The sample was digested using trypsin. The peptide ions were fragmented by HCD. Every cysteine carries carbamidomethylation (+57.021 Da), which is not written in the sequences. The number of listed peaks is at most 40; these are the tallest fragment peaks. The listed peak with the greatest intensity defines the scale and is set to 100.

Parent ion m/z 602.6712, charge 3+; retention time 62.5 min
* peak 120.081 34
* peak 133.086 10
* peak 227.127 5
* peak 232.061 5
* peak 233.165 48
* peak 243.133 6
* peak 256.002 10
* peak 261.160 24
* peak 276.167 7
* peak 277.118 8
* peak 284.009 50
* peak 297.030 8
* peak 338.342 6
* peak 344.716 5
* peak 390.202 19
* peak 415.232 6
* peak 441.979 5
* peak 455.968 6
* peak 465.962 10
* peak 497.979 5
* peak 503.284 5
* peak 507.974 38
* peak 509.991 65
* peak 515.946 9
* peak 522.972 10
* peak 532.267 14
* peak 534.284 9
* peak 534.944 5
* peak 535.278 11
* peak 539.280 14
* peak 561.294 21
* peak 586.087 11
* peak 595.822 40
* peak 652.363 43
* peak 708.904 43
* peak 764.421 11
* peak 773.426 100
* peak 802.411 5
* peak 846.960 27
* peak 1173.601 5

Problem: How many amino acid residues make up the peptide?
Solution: 14 amino acid residues.

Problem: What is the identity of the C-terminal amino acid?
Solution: R, arginine.

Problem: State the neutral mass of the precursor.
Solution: M = (m/z − 1.00728) × 3 = 1804.992 Da.

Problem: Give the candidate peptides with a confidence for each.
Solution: LFELILMEEIRFPR, 99%

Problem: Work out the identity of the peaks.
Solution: 344.716 -> y5++; 539.280 -> y8++; 595.822 -> y9++; 652.363 -> y10++; 708.904 -> y11++; 773.426 -> y12++; 846.960 -> y13++; 261.160 -> b2+; 390.202 -> b3+; 503.284 -> b4+; 1173.601 -> y9-NH3+; 764.421 -> y12-H2O++; 233.165 -> a2+; 243.133 -> int(EL); 277.118 -> int(FE); 120.081 -> Imm-F

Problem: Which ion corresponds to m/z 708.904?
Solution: It is y11++ at m/z 708.904: the last 11 residues (LILMEEIRFPR), charge 2+.

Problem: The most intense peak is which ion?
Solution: The signal at m/z 773.426 corresponds to y12++, namely the last 12 residues (ELILMEEIRFPR), charge 2+.

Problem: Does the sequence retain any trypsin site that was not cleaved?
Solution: 1 missed: after R11.

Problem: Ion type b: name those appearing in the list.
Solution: b2, b3 and b4.